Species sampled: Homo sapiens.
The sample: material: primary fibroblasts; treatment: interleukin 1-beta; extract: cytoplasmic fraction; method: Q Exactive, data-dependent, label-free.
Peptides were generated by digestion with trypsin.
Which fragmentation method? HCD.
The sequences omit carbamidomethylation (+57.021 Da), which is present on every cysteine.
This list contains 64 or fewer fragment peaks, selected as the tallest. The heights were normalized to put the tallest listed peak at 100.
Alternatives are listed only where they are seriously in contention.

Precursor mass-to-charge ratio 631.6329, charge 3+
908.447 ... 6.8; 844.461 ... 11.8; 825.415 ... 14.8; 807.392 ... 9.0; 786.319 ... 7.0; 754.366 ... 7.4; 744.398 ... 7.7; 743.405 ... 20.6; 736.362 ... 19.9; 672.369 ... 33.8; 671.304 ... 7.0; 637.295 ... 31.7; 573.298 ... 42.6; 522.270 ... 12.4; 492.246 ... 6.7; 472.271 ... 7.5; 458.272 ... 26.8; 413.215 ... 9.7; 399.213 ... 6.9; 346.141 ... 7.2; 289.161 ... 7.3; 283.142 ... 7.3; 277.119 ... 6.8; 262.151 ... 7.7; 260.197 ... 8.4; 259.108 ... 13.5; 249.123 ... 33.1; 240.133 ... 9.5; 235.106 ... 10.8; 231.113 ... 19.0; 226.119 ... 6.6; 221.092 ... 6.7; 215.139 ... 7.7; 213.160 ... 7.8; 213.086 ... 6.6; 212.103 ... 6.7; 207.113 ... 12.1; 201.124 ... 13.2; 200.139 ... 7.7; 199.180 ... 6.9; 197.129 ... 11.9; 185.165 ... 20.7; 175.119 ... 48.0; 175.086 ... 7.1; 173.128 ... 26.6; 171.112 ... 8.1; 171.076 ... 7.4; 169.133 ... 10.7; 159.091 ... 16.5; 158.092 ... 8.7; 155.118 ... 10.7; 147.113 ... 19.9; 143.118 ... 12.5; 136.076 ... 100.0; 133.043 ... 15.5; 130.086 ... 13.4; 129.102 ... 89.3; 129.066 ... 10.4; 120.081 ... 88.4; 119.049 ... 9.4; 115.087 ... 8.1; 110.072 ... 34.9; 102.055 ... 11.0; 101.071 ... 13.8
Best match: YGIKEYACTAVDM(+15.99)ISR (confidence 99%)
Modified residues: oxidation on M13 | Elemental formula: C81H129N21O27S2 | Error: -2.1 ppm | Explained intensity: 40% | Bonds covered: 10 of 15 | From protein: Glycerol-3-phosphate dehydrogenase, mitochondrial (GPD2, P43304) | Taxon: Homo sapiens | Order not fixed by the main ion series: Y1-G2, I3-Y6, M13-I14
Fragment annotation: 102.055: immonium E, 133.043: immonium C(cam), 136.076: immonium Y, 158.092: y(1)-NH3, 175.119: y(1), 221.092: b(2), 262.151: y(2), 413.215: b(7)²⁺, 458.272: y(4)-CH4SO, 492.246: int(KEYA), 522.270: y(4), 573.298: b(5)-H2O, 637.295: y(5), 672.369: y(6)-CH4SO, 736.362: y(6), 743.405: y(7)-CH4SO, 754.366: b(6), 807.392: y(7), 825.415: b(7), 908.447: y(8)